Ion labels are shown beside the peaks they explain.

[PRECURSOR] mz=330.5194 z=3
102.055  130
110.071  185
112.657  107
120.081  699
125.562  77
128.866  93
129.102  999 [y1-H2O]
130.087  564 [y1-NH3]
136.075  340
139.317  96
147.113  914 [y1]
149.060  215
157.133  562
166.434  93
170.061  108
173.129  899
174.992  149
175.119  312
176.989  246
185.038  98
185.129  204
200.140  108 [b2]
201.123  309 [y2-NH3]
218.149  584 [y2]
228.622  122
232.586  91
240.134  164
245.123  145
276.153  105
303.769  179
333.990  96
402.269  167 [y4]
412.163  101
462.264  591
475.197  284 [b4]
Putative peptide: KAC(+57.02)DIALAK [0.99]
Share of listed intensity explained: 39%
Backbone bonds with an ion: 5 of 8
Precursor neutral mass: 988.536 Da
Residues the ladder does not order: K1-A2, C3-D4, A6-L7

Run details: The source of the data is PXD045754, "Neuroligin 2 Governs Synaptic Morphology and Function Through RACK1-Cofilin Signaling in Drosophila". Organism(s): Drosophila melanogaster. Experimental condition: extract: affinity pull-down. Cleaved with trypsin. Instrument: Q Exactive; fragmentation: HCD.